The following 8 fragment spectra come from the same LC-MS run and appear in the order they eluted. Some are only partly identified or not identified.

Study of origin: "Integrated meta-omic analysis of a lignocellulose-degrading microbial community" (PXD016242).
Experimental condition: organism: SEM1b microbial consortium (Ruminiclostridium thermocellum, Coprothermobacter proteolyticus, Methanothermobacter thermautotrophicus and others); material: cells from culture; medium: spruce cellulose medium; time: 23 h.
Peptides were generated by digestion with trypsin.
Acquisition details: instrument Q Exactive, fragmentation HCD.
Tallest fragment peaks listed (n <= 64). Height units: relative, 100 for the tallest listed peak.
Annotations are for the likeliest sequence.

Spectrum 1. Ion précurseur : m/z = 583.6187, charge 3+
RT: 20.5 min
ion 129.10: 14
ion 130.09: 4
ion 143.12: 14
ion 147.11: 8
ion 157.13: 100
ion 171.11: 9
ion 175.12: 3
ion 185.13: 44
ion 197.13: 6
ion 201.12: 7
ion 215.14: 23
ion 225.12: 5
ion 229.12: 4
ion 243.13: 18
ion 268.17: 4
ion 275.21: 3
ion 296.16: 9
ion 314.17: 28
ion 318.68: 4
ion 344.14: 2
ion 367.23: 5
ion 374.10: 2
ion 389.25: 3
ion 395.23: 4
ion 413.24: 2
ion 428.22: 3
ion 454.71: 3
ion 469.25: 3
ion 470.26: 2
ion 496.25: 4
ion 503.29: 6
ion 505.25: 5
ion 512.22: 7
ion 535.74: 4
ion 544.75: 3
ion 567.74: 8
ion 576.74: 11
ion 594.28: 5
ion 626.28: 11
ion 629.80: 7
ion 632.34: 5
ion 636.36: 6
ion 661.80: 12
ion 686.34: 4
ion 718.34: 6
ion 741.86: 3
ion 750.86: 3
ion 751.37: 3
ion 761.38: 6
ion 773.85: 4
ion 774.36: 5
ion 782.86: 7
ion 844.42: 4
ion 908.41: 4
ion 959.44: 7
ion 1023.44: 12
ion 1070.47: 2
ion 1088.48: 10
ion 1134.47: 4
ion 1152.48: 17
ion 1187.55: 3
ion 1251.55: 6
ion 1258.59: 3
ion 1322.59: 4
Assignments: 147.11 -> y1 | 275.21 -> y2 | 389.25 -> y3 | 503.29 -> y4 | 632.34 -> y5 | 761.38 -> y6 | 908.41 -> y7 | 454.71 -> y7++ | 1023.44 -> y8 | 512.22 -> y8++ | 1152.48 -> y9 | 576.74 -> y9++ | 1251.55 -> y10 | 626.28 -> y10++ | 1322.59 -> y11 | 661.80 -> y11++ | 718.34 -> y12++ | 782.86 -> y13++ | 185.13 -> b2 | 314.17 -> b3 | 129.10 -> y1-H2O | 130.09 -> y1-NH3 | 844.42 -> y7-CH4SO | 959.44 -> y8-CH4SO | 1088.48 -> y9-CH4SO | 1134.47 -> y9-H2O | 544.75 -> y9-CH4SO++ | 567.74 -> y9-H2O++ | 1187.55 -> y10-CH4SO | 594.28 -> y10-CH4SO++ | 1258.59 -> y11-CH4SO | 629.80 -> y11-CH4SO++ | 686.34 -> y12-CH4SO++ | 750.86 -> y13-CH4SO++ | 773.85 -> y13-H2O++ | 296.16 -> b3-H2O | 157.13 -> a2 | 143.12 -> int(AV-CO) | 171.11 -> int(AV) | 201.12 -> int(VE-CO) | 215.14 -> int(IE-CO) | 225.12 -> int(IE-H2O) | 229.12 -> int(VE) | 243.13 -> int(IE) | 344.14 -> int(VEN(deam)) | 413.24 -> int(ELAV) | 751.37 -> y13-CH4SO++ isotope | 774.36 -> y13-H2O++ isotope
Sequence: AIELAVEN(deam)M(ox)EENNKK (99%)
Calculated mass: 1747.8298 Da
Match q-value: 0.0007
Taxon: Acetivibrio thermocellus

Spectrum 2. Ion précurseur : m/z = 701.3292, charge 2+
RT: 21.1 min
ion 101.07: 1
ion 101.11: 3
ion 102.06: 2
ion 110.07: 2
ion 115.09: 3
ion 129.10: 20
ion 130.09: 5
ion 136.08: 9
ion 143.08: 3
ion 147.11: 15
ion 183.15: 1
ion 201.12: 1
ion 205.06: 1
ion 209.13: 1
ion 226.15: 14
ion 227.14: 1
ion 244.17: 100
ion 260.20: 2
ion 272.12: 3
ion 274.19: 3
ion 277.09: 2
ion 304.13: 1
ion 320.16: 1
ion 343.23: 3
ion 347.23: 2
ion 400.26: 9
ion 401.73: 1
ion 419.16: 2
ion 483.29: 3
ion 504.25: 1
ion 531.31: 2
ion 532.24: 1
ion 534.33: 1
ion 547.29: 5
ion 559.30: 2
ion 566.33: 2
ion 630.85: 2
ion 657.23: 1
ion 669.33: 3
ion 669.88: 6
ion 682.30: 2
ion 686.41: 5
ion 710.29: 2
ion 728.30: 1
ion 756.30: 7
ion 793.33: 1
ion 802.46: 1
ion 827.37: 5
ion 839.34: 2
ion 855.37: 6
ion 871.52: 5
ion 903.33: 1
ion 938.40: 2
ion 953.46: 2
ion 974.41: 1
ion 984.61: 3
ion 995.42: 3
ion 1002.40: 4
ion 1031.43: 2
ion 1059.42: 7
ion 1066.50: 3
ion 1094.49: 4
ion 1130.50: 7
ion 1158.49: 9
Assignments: 147.11 -> y1 | 244.17 -> y2 | 343.23 -> y3 | 400.26 -> y4 | 547.29 -> y5 | 802.46 -> y7 | 401.73 -> y7++ | 953.46 -> y8 | 320.16 -> b3 | 756.30 -> b6 | 855.37 -> b7 | 1002.40 -> b8 | 1059.42 -> b9 | 1158.49 -> b10 | 130.09 -> y1-NH3 | 226.15 -> y2-H2O | 227.14 -> y2-NH3 | 483.29 -> y5-CH4SO | 938.40 -> b8-CH4SO | 995.42 -> b9-CH4SO | 1094.49 -> b10-CH4SO | 129.10 -> a2 | 728.30 -> a6 | 827.37 -> a7 | 974.41 -> a8 | 1031.43 -> a9 | 1130.50 -> a10 | 669.33 -> parent-CH4SO++ | 205.06 -> int(M(ox)G) | 304.13 -> int(VM(ox)G) | 101.11 -> imm K | 102.06 -> imm E | 136.08 -> imm Y
Sequence: VGYEC(triox)RVM(ox)GVPK (90%)
Calculated mass: 1400.6428 Da
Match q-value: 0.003
Taxon: Acetivibrio thermocellus

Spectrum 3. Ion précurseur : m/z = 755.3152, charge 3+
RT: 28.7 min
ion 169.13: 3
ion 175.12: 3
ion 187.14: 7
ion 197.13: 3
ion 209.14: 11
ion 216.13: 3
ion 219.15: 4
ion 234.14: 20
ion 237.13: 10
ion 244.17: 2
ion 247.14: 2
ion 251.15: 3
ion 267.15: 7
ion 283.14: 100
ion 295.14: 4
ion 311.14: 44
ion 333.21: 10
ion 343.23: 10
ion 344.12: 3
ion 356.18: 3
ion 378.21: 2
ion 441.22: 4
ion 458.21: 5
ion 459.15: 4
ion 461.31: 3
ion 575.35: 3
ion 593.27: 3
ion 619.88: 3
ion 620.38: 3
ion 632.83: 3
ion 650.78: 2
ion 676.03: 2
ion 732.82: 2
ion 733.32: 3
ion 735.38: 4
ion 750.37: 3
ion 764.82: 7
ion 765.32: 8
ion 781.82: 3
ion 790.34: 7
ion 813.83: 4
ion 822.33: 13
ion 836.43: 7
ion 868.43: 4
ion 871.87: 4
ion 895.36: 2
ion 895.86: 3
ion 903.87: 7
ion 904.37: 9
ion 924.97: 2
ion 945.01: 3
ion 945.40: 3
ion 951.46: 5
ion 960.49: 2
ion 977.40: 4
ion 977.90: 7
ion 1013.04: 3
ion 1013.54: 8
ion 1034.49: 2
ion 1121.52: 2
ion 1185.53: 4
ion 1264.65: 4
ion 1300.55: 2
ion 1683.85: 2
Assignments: 234.14 -> y2 | 333.21 -> y3 | 461.31 -> y4 | 575.35 -> y5 | 735.38 -> y6 | 836.43 -> y7 | 951.46 -> y8 | 1185.53 -> y10 | 593.27 -> y10++ | 1300.55 -> y11 | 650.78 -> y11++ | 764.82 -> y14++ | 822.33 -> y15++ | 903.87 -> y16++ | 977.40 -> y17++ | 311.14 -> b2 | 458.21 -> b3 | 216.13 -> y2-H2O | 1034.49 -> y9-CH4SO | 1121.52 -> y10-CH4SO | 732.82 -> y14-CH4SO++ | 790.34 -> y15-CH4SO++ | 813.83 -> y15-NH3++ | 871.87 -> y16-CH4SO++ | 895.36 -> y16-NH3++ | 945.40 -> y17-CH4SO++ | 283.14 -> a2 | 267.15 -> int(FF-CO) | 295.14 -> int(FF) | 344.12 -> int(N(deam)GGN) | 733.32 -> y14-CH4SO++ isotope | 765.32 -> y14++ isotope | 895.86 -> y16-NH3++ isotope | 904.37 -> y16++ isotope | 977.90 -> y17++ isotope
Sequence: YFFYN(deam)GGNDSM(ox)DTC(cam)NKVSK (90%); YFFYNGGN(deam)DSM(ox)DTC(cam)NKVSK (5%)
The peaks do not settle the modification site.
Calculated mass: 2262.9198 Da

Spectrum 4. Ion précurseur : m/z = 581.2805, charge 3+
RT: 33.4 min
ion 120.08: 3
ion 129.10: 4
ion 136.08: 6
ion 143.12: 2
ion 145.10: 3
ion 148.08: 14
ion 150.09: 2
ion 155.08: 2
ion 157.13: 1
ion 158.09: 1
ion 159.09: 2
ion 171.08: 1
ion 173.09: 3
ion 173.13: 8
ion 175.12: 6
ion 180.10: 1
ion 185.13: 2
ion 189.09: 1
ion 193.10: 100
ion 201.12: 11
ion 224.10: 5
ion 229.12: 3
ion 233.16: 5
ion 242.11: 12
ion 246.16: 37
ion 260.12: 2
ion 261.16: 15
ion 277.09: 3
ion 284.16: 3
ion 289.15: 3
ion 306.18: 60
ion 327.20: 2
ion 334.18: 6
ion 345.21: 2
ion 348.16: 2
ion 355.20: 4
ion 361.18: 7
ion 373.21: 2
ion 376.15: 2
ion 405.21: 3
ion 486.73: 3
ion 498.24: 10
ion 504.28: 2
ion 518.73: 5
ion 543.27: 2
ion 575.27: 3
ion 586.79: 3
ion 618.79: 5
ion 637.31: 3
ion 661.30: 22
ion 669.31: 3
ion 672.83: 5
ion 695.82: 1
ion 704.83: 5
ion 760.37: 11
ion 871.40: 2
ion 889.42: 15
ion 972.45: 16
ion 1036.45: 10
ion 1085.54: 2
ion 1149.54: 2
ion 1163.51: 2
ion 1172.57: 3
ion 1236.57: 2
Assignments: 175.12 -> y1 | 246.16 -> y2 | 361.18 -> y3 | 498.24 -> y4 | 661.30 -> y5 | 760.37 -> y6 | 889.42 -> y7 | 1036.45 -> y8 | 518.73 -> y8++ | 1149.54 -> y9 | 575.27 -> y9++ | 1236.57 -> y10 | 618.79 -> y10++ | 669.31 -> y11++ | 704.83 -> y12++ | 334.18 -> b2 | 405.21 -> b3 | 158.09 -> y1-NH3 | 871.40 -> y7-H2O | 972.45 -> y8-CH4SO | 486.73 -> y8-CH4SO++ | 1085.54 -> y9-CH4SO | 543.27 -> y9-CH4SO++ | 1172.57 -> y10-CH4SO | 586.79 -> y10-CH4SO++ | 637.31 -> y11-CH4SO++ | 672.83 -> y12-CH4SO++ | 695.82 -> y12-H2O++ | 193.10 -> a1 | 306.18 -> a2 | 145.10 -> int(AT-CO) | 155.08 -> int(AT-H2O) | 157.13 -> int(IA-CO) | 171.08 -> int(TS-H2O) | 173.09 -> int(AT) | 173.13 -> int(SI-CO) | 185.13 -> int(IA) | 189.09 -> int(TS) | 201.12 -> int(SI) | 229.12 -> int(EV) | 242.11 -> int(ATS-H2O) | 260.12 -> int(ATS) | 277.09 -> int(M(ox)E) | 348.16 -> int(SIM(ox)) | 373.21 -> int(IATS) | 376.15 -> int(M(ox)EV) | 136.08 -> imm Y
Sequence: (cam)-YIATSIM(ox)EVYHDAR (70%)

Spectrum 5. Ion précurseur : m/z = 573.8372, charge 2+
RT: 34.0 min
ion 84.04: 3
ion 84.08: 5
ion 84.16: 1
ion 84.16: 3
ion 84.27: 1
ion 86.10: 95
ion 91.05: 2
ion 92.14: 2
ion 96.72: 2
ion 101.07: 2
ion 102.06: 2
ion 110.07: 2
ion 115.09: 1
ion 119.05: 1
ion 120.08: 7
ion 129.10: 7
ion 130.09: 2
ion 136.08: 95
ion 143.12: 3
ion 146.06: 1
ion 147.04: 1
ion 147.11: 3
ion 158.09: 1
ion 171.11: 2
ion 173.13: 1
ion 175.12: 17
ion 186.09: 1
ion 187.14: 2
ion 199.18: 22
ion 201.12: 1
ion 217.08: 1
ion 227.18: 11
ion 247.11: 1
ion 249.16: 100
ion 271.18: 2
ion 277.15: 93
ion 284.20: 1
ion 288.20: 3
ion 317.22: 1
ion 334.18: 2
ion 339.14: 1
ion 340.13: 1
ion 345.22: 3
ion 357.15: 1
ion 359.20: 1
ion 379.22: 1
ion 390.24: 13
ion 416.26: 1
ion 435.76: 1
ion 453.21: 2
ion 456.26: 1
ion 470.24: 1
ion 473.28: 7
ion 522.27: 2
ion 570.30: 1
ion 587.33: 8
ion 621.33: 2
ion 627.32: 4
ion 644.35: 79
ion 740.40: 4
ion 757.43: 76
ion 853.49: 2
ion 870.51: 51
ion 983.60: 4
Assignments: -
Sequence: unknown

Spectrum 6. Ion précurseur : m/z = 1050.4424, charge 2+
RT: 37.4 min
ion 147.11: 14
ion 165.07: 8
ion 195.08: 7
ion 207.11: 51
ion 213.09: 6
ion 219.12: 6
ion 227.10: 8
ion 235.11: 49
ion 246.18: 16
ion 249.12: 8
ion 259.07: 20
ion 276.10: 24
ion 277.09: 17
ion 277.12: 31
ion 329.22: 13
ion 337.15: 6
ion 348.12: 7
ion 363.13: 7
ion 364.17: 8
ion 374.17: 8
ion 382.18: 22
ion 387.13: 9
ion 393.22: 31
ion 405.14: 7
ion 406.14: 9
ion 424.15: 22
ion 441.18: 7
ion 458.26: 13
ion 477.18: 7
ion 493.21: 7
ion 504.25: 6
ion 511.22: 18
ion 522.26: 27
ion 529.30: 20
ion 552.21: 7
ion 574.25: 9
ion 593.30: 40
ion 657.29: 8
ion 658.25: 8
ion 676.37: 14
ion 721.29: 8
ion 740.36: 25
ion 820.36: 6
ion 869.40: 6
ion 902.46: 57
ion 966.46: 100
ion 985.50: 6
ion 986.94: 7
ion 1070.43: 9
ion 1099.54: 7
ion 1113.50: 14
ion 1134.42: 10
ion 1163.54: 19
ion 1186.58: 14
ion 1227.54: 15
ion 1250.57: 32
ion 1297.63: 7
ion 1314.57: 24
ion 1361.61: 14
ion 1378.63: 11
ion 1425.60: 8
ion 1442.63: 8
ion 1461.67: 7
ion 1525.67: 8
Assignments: 147.11 -> y1 | 246.18 -> y2 | 1113.50 -> y9 | 1227.54 -> y10 | 1314.57 -> y11 | 1442.63 -> y12 | 235.11 -> b2 | 382.18 -> b3 | 511.22 -> b4 | 658.25 -> b5 | 1425.60 -> y12-NH3 | 1525.67 -> y13-CH4SO | 364.17 -> b3-H2O | 493.21 -> b4-H2O | 207.11 -> a2 | 363.13 -> int(M(ox)QS) | 374.17 -> int(PEF) | 387.13 -> int(EM(ox)Q-H2O) | 405.14 -> int(EM(ox)Q) | 406.14 -> int(FEM(ox)-H2O) | 424.15 -> int(FEM(ox)) | 477.18 -> int(M(ox)QSN) | 552.21 -> int(FEM(ox)Q) | 574.25 -> int(PEFAE)
Sequence: SFFEM(ox)QSNMPEFAEM(diox)VK (55%); SFFEM(ox)QSNM(diox)PEFAEMVK (30%)
The peaks do not settle the modification site.
Taxon: Acetivibrio thermocellus

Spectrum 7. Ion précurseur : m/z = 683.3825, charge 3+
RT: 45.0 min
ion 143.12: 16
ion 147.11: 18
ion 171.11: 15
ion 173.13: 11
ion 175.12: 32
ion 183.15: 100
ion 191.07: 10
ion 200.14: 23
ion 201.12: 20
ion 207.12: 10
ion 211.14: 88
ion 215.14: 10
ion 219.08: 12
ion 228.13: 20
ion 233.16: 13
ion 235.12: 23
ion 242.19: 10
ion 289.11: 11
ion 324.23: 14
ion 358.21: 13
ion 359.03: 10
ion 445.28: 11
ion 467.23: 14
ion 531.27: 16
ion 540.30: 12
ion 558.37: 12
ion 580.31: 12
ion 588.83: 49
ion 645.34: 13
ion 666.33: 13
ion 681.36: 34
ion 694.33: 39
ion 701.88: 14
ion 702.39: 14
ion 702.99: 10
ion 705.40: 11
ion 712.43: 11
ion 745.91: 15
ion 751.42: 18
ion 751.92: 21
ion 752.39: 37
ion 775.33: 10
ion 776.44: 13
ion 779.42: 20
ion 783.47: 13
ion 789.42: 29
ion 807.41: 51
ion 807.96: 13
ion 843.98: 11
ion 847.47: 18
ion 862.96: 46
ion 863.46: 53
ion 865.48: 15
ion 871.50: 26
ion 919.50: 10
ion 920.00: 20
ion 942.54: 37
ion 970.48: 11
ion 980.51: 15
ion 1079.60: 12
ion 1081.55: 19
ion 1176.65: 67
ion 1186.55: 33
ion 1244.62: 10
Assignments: 175.12 -> y1 | 871.50 -> y8 | 942.54 -> y9 | 1079.60 -> y10 | 540.30 -> y10++ | 1176.65 -> y11 | 588.83 -> y11++ | 789.42 -> y16++ | 862.96 -> y17++ | 919.50 -> y18++ | 211.14 -> b2 | 324.23 -> b3 | 702.39 -> b7 | 745.91 -> b15++ | 580.31 -> b12-H2O++ | 183.15 -> a2 | 143.12 -> int(GL-CO) | 171.11 -> int(GL) | 207.12 -> int(PH-CO) | 235.12 -> int(PH) | 289.11 -> int(SGSG) | 358.21 -> int(PIF) | 863.46 -> y17++ isotope | 920.00 -> y18++ isotope
Sequence: LPIFSGSGLPHAQ(deam)LAAQIAR (50%); LPIFSGSGLPHAQLAAQ(deam)IAR (45%)
The peaks do not settle the modification site.

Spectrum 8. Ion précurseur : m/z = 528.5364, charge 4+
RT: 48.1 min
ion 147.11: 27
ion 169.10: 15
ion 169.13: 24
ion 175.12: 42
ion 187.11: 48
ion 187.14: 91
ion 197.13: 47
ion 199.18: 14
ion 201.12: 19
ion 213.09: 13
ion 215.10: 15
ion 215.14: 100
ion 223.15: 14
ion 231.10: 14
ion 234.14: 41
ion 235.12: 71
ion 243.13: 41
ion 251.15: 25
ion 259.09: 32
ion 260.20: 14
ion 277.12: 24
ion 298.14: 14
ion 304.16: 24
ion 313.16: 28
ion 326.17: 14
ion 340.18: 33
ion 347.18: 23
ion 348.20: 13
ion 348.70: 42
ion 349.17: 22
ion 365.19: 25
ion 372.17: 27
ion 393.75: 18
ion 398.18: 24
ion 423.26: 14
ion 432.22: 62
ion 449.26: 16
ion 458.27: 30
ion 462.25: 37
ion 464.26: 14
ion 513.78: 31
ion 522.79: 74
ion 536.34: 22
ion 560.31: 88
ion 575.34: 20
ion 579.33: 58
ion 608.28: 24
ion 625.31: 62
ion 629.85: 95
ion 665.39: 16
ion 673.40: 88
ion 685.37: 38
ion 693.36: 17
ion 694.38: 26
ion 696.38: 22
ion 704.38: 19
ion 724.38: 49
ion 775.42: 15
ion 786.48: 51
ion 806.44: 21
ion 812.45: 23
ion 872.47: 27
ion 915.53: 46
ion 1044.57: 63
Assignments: 175.12 -> y1 | 304.16 -> y2 | 432.22 -> y3 | 560.31 -> y4 | 673.40 -> y5 | 786.48 -> y6 | 393.75 -> y6++ | 915.53 -> y7 | 458.27 -> y7++ | 1044.57 -> y8 | 522.79 -> y8++ | 579.33 -> y9++ | 629.85 -> y10++ | 694.38 -> y11++ | 398.18 -> b3 | 625.31 -> b5 | 313.16 -> b5++ | 724.38 -> b6 | 449.26 -> y7-H2O++ | 513.78 -> y8-H2O++ | 685.37 -> y11-H2O++ | 608.28 -> b5-NH3 | 696.38 -> a6 | 704.38 -> parent+++ | 187.14 -> int(TL-CO) | 197.13 -> int(TL-H2O) | 213.09 -> int(Q(deam)T-H2O) | 215.14 -> int(TL) | 223.15 -> int(HL-CO) | 231.10 -> int(Q(deam)T) | 235.12 -> int(PH) | 243.13 -> int(LE) | 251.15 -> int(HL) | 259.09 -> int(EE) | 348.20 -> int(PHL) | 365.19 -> int(HLN) | 372.17 -> int(LEE) | 464.26 -> int(HLNV)
Sequence: YPHLNVQ(deam)TLEELLKQER (90%); YPHLNVQTLEELLKQER with an M+1 precursor (10%)
The 1 Da shift has two readings: isotope or deamidation.
Calculated mass: 2110.1059 Da
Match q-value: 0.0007
Taxon: Coprothermobacter proteolyticus